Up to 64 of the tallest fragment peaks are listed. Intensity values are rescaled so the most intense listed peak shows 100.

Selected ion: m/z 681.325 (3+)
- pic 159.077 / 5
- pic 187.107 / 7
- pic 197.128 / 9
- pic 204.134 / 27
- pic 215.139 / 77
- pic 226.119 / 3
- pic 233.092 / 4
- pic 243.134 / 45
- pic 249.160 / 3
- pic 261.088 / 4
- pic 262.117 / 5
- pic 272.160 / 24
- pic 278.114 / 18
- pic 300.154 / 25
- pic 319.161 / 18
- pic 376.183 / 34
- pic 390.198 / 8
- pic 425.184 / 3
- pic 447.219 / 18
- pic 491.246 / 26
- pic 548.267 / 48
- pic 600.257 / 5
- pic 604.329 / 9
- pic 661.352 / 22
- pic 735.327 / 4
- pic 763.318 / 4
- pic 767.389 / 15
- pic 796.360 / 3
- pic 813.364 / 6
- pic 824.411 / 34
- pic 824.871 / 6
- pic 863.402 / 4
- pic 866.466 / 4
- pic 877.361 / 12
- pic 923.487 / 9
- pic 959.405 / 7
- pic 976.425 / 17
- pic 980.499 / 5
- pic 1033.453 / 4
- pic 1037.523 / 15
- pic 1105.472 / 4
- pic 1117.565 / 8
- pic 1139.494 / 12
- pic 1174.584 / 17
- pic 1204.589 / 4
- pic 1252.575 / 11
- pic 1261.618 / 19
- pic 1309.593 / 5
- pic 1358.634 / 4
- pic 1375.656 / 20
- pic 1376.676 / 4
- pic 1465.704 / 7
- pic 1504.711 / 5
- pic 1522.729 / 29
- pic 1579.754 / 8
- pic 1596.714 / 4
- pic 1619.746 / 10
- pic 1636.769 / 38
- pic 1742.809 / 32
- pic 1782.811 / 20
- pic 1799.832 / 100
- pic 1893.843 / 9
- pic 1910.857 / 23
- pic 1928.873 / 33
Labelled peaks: nothing assigned
Top candidate: unidentified
Neutral mass: 2040.953 Da

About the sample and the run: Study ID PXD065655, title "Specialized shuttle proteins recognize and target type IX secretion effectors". The sample was prepared from Flavobacterium johnsoniae. The sample: strain: CJ1827 (streptomycin-resistant derivative of ATCC 17061); material: cell lysate; medium: Casitone Yeast Extract (CYE); extract: anti-GFP co-immunoprecipitation after DSSO cross-linking. Peptides were produced with trypsin as the protease. For these measurements the instrument was Q Exactive Plus. Fragments with a clear isotope pattern were recalculated as singly charged ions.